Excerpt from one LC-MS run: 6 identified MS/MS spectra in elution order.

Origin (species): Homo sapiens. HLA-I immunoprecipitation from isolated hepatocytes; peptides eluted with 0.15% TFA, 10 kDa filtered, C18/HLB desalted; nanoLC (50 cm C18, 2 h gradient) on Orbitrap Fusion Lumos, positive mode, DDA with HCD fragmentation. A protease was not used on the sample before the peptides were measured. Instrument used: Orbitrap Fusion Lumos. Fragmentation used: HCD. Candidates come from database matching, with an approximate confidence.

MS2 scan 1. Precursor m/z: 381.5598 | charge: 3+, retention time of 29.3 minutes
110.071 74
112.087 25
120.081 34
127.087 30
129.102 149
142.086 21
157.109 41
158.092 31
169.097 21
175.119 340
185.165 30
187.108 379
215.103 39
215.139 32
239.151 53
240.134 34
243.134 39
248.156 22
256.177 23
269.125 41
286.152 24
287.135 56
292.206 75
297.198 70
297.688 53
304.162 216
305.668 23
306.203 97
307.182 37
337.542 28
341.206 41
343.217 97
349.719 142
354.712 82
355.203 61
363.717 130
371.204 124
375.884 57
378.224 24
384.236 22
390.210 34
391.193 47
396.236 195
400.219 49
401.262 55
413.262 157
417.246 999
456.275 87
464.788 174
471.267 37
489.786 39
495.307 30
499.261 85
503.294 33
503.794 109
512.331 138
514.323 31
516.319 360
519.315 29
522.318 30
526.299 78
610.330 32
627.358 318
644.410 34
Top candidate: DVRQKVLER
Match probability: 0.99
Precursor error: +0.7 ppm
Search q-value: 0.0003
Measured neutral mass: 1141.658 Da
Order not fixed by the main ion series: none
Peak annotations: y1 (175.119) | y2 (304.162) | y3 (417.246) | y4 (516.319) | y5 (644.410) | y7++ (464.788) | y8++ (514.323) | y8+++ (343.217) | b2 (215.103) | b3 (371.204) | b4 (499.261) | b5 (627.358) | b6++ (363.717) | y1-H2O (157.109) | y1-NH3 (158.092) | y2-H2O (286.152) | y2-NH3 (287.135) | y3-NH3 (400.219) | y6-NH3++ (378.224) | y7-NH3++ (456.275) | b5-NH3 (610.330) | b5-NH3++ (305.668) | b6-H2O++ (354.712) | b6-NH3++ (355.203) | a2 (187.108) | a4 (471.267) | precursor-NH3+++ (375.884) | int. LE-CO (215.139) | int. LE (243.134) | int. VR (256.177) | int. VRQ (384.236) | int. RQK (413.262) | int. VRQK (512.331) | R-NH3 immonium (112.087)

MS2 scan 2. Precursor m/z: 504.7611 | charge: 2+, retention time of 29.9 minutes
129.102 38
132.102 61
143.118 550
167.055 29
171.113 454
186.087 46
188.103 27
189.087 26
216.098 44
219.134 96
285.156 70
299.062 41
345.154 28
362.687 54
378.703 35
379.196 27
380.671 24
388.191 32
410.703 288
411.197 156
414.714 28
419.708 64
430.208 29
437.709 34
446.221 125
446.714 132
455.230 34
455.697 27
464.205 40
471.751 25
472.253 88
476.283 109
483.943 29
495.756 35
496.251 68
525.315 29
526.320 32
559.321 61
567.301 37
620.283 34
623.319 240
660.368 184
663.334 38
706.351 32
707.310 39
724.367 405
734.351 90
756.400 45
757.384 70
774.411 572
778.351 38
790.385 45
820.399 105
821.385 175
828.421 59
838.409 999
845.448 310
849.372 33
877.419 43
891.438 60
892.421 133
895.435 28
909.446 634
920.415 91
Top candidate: VANTM[+15.9949]RTSL
Match probability: 0.99
Precursor error: +0.7 ppm
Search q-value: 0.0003
Measured neutral mass: 1007.508 Da
Order not fixed by the main ion series: R6-T7
Peak annotations: y1 (132.102) | y2 (219.134) | y4 (476.283) | y5 (623.319) | y6 (724.367) | y6++ (362.687) | y7 (838.409) | y7++ (419.708) | y8 (909.446) | y8++ (455.230) | b2 (171.113) | b3 (285.156) | b7 (790.385) | b8 (877.419) | y5-CH4SO (559.321) | y6-CH4SO (660.368) | y6-H2O (706.351) | y7-CH4SO (774.411) | y7-H2O (820.399) | y7-NH3 (821.385) | y7-H2O++ (410.703) | y7-NH3++ (411.197) | y8-CH4SO (845.448) | y8-H2O (891.438) | y8-NH3 (892.421) | y8-H2O++ (446.221) | y8-NH3++ (446.714) | b8-H2O++ (430.208) | a2 (143.118) | precursor-H2O++ (495.756) | precursor-NH3++ (496.251) | int. AN (186.087) | int. NT-CO (188.103) | int. TS (189.087) | int. NT (216.098)

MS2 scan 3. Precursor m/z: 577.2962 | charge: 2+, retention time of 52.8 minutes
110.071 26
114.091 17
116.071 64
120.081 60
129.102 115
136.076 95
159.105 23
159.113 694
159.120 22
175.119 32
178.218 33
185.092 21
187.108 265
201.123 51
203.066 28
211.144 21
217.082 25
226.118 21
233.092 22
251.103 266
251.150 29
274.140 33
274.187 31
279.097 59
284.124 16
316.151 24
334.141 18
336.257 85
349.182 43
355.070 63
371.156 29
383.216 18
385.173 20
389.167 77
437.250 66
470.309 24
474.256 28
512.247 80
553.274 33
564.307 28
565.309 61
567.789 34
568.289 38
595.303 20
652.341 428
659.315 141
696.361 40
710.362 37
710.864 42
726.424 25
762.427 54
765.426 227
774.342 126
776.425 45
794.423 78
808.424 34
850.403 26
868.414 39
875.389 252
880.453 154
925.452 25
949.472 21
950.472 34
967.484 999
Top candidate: SVSDISQYRV
Match probability: 0.99
Precursor error: +0.3 ppm
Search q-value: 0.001
Measured neutral mass: 1152.578 Da
Order not fixed by the main ion series: S1-V2, R9-V10
Peak annotations: y2 (274.187) | y3 (437.250) | y4 (565.309) | y5 (652.341) | y6 (765.426) | y6++ (383.216) | y7 (880.453) | y8 (967.484) | b2 (187.108) | b3 (274.140) | b4 (389.167) | y8-H2O (949.472) | b4-H2O (371.156) | a2 (159.113) | precursor-H2O++ (568.289) | int. IS (201.123) | int. SD (203.066) | int. SDI (316.151) | Y immonium (136.076)
Likely also present: DYTDFYSSR (2+, m/z 577.24): y1 (175.119) | b2 (279.097) | y3 (349.182) | y4 (512.247) | y5 (659.315) | y6 (774.342) | y7 (875.389)

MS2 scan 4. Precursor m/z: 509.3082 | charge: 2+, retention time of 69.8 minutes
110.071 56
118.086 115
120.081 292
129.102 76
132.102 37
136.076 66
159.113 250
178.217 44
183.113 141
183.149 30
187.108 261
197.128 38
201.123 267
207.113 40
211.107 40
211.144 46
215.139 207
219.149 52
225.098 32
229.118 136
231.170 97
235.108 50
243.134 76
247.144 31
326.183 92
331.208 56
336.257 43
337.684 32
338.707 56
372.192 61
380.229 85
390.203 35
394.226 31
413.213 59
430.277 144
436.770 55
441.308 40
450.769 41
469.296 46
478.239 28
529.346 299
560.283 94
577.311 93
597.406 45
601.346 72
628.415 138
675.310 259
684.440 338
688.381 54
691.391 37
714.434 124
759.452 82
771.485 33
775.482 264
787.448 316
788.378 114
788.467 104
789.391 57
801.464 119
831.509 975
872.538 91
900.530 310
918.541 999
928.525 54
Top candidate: VSFSRPLLV
Match probability: 0.99
Precursor error: -0.0 ppm
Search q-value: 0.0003
Measured neutral mass: 1016.602 Da
Order not fixed by the main ion series: none
Peak annotations: y1 (118.086) | y2 (231.170) | y4 (441.308) | y5 (597.406) | y6 (684.440) | y7 (831.509) | y8 (918.541) | b2 (187.108) | b5 (577.311) | b6++ (337.684) | b7 (787.448) | b7++ (394.226) | b8 (900.530) | b8++ (450.769) | b5-NH3 (560.283) | a2 (159.113) | a7 (759.452) | a8 (872.538) | int. PL-CO (183.149) | int. SF-CO (207.113) | int. PL (211.144) | int. SF (235.108) | int. SFSR (478.239) | F immonium (120.081)

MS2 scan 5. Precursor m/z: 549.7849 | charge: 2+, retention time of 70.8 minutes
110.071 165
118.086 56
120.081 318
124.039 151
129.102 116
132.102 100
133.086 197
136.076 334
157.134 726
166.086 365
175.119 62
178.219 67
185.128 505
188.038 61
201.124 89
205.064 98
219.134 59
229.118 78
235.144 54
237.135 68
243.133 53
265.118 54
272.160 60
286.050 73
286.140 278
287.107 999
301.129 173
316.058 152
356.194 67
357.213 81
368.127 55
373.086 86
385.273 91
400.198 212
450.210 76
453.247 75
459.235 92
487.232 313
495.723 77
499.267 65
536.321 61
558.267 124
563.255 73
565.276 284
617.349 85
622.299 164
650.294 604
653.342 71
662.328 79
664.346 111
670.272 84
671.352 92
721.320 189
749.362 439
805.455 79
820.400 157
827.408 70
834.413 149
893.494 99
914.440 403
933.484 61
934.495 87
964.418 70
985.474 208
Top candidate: LASYVHYVF
Match probability: 0.99
Precursor error: +0.6 ppm
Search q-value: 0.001
Measured neutral mass: 1097.555 Da
Order not fixed by the main ion series: none
Peak annotations: y1 (166.086) | y4 (565.276) | y5 (664.346) | y6 (827.408) | y7 (914.440) | y8 (985.474) | b2 (185.128) | b3 (272.160) | b6 (671.352) | b7 (834.413) | b8 (933.484) | b6-H2O (653.342) | a2 (157.134) | int. YVH (400.198) | int. SYVH (487.232) | int. VHYV (499.267) | H immonium (110.071) | F immonium (120.081) | Y immonium (136.076)

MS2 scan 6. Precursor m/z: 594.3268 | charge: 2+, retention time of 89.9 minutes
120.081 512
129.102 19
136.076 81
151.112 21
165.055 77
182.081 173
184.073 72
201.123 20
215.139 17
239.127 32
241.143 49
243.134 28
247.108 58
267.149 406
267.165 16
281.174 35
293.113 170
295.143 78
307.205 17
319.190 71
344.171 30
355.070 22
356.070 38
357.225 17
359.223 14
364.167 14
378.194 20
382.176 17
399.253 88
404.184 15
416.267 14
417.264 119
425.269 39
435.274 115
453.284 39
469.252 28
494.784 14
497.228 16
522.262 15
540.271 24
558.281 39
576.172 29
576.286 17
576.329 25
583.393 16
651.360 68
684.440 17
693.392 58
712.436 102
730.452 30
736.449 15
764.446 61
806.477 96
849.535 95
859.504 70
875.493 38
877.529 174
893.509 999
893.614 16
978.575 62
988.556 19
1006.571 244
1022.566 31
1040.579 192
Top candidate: FFSLRLLEY
Match probability: 0.99
Precursor error: +0.3 ppm
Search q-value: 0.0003
Measured neutral mass: 1186.639 Da
Order not fixed by the main ion series: none
Peak annotations: y1 (182.081) | y5 (693.392) | y6 (806.477) | y7 (893.509) | y8 (1040.579) | b2 (295.143) | b3 (382.176) | b5 (651.360) | b6 (764.446) | b7 (877.529) | b8 (1006.571) | y2-H2O (293.113) | y7-H2O (875.493) | y8-H2O (1022.566) | b3-H2O (364.167) | b8-H2O (988.556) | b8-H2O++ (494.784) | a2 (267.149) | a6 (736.449) | a7 (849.535) | a8 (978.575) | int. SL (201.123) | int. LE-CO (215.139) | int. LE (243.134) | int. SLR (357.225) | F immonium (120.081) | Y immonium (136.076)